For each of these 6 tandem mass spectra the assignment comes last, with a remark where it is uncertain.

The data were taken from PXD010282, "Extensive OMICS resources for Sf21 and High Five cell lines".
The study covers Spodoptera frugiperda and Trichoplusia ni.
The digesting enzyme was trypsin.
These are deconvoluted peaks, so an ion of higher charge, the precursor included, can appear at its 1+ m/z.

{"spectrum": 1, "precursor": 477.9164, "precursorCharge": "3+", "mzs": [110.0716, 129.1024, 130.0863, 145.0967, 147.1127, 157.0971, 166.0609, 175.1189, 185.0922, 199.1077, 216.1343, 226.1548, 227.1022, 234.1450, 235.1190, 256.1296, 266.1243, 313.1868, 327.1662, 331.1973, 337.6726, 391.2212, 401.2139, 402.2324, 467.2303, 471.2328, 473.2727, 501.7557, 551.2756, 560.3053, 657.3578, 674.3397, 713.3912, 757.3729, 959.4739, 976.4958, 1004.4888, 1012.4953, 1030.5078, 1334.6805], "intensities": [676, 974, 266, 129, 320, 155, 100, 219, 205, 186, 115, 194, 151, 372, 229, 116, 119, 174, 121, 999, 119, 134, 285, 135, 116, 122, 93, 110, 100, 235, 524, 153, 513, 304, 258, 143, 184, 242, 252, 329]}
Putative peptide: PHRPGETPSAAPSK
How sure: firm, 99%
Next best: none
Monoisotopic mass: 1430.7266 Da
Bonds covered: 11 of 13
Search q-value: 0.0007
Residues whose order the peaks leave open: P4-E6
Peak labels:
y1 147.11
y2 234.15
y3 331.20
y4 402.23
y5 473.27
y6 560.31
y7 657.36
y13 1334.68
b2 235.12
b3 391.22
b6 674.34
b6^2 337.67
b9 959.47
b10 1030.51
b11^2 551.28
y1-18 129.10
y1-17 130.09
y2-18 216.13
y3-18 313.19
y3-18^2 157.10
b7-18 757.37
b9-18^2 471.23
b10-18 1012.50
internal PS 185.09
internal TP 199.11
internal PSA 256.13
internal PSAA 327.17
imm H 110.07

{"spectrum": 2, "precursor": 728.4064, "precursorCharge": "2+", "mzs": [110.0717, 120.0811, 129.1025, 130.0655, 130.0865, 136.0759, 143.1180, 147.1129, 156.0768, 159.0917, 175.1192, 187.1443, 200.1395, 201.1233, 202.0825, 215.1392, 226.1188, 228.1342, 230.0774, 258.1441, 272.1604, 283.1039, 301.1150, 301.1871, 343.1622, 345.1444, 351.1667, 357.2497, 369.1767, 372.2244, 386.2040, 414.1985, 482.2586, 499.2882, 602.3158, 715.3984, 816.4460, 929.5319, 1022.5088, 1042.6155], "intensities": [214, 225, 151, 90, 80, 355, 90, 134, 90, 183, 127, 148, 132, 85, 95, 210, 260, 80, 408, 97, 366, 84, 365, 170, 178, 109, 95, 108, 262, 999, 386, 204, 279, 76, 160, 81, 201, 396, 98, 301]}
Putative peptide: AN[Deamidated]NIIITITEPQK
How sure: fair, 75%
Next best: ANN[Deamidated]IIITITEPQK (speculative, 25%)
The doubt is over which residue is modified.
Peak labels (best match):
y1 147.11
y3 372.22
y5 602.32
y6 715.40
y7 816.45
y8 929.53
y9 1042.62
b3 301.12
b4 414.20
y1-18 129.10
y1-17 130.09
y2-17 258.14
b3-18 283.10
a4 386.20
internal N[Deamidated]NI 343.16

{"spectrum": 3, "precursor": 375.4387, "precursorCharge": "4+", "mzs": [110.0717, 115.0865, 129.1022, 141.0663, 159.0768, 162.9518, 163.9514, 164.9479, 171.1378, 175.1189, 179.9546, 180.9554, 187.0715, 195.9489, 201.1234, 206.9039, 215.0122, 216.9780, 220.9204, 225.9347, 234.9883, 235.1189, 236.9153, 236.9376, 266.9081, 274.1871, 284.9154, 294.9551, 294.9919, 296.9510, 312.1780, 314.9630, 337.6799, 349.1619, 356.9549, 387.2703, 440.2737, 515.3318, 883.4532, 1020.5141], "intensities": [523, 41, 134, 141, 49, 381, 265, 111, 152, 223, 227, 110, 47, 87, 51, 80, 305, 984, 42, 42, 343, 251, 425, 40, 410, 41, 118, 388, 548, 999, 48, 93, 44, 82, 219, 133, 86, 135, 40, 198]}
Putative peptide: ADGPHHAC[Carbamidomethyl]HQIVR at M+1
How sure: good, 90%
Next best: none
Monoisotopic mass: 1496.7055 Da
Bonds covered: 7 of 12
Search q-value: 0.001
Species: Spodoptera frugiperda
Residues whose order the peaks leave open: A1-D2, G3-H5, A7-H9
Peak labels:
y1 175.12
y2 274.19
y3 387.27
y4 515.33
y7 883.45
y8 1020.51
b2 187.07
a2 159.08
imm H 110.07

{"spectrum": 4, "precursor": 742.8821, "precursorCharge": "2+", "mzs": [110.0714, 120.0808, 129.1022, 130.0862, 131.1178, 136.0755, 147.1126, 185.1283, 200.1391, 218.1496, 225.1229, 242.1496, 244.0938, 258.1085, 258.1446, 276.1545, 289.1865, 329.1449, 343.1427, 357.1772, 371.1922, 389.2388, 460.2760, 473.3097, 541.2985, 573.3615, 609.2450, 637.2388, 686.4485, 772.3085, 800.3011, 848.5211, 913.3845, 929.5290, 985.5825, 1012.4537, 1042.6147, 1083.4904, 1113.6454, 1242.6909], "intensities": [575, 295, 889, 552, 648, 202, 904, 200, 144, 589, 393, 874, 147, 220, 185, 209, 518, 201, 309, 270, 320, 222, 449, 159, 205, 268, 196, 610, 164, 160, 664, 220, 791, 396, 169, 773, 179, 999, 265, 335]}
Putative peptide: C[Pyro-carbamidomethyl]AGVEHYLVAIAAK
How sure: fair, 70%
Next best: none
Peak labels:
y1 147.11
y2 218.15
y3 289.19
y5 473.31
y8 848.52
y9 985.58
b6 637.24
b7 800.30
b8 913.38
b9 1012.45
b10 1083.49
y1-18 129.10
y1-17 130.09
y2-18 200.14
a6 609.25
a7 772.31
internal AI 185.13
internal AGVE 357.18
imm H 110.07
imm Y 136.08

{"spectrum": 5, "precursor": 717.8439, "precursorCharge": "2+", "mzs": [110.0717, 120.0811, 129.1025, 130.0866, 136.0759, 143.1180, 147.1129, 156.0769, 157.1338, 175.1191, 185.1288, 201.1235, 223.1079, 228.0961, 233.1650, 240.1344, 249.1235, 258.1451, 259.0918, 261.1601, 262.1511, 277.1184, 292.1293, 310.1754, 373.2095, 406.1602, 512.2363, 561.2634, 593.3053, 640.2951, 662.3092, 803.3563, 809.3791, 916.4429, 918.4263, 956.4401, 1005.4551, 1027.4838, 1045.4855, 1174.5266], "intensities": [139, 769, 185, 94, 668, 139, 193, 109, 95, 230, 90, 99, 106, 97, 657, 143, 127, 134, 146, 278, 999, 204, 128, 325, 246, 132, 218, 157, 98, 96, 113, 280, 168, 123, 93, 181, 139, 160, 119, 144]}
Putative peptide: IFEEIYQSDYK
How sure: firm, 99%
Next best: none
Monoisotopic mass: 1433.6715 Da
Bonds covered: 8 of 10
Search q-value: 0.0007
Residues whose order the peaks leave open: I1-F2, S8-D9
Peak labels:
y1 147.11
y2 310.18
y4 512.24
y5 640.30
y6 803.36
y7 916.44
y8 1045.49
y9 1174.53
b2 261.16
y1-18 129.10
y1-17 130.09
y8-18 1027.48
a2 233.17
internal FE-28 249.12
internal EE 259.09
internal FE 277.12
internal YQ 292.13
internal FEE 406.16
imm F 120.08
imm Y 136.08

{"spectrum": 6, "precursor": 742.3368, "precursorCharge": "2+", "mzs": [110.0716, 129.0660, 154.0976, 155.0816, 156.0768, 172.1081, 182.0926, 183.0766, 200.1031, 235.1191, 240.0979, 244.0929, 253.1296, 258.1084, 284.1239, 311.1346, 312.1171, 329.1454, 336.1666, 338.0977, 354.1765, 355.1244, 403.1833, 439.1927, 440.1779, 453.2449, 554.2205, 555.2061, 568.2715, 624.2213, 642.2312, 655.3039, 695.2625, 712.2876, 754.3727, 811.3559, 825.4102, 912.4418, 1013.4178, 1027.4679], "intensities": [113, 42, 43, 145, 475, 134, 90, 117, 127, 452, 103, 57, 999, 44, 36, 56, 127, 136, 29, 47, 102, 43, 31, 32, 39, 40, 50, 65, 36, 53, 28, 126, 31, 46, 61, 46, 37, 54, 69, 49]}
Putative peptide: QAEQDSAVSDVTPH
How sure: firm, 99%
Next best: none
Monoisotopic mass: 1482.6587 Da
Bonds covered: 12 of 13
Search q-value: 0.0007
Residues whose order the peaks leave open: Q1-A2
Peak labels:
y1 156.08
y2 253.13
y3 354.18
y4 453.24
y5 568.27
y6 655.30
y7 754.37
y8 825.41
y9 912.44
y10 1027.47
b2 200.10
b3 329.15
y2-18 235.12
y3-18 336.17
b2-18 182.09
b2-17 183.08
b3-18 311.13
b3-17 312.12
b4-18 439.19
b4-17 440.18
b5-18 554.22
b5-17 555.21
b6-17 642.23
b7-18 712.29
b8-18 811.36
b10-18 1013.42
a2 172.11
internal EQ-18 240.10
internal QD 244.09
internal EQ 258.11
internal SDVT 403.18
imm H 110.07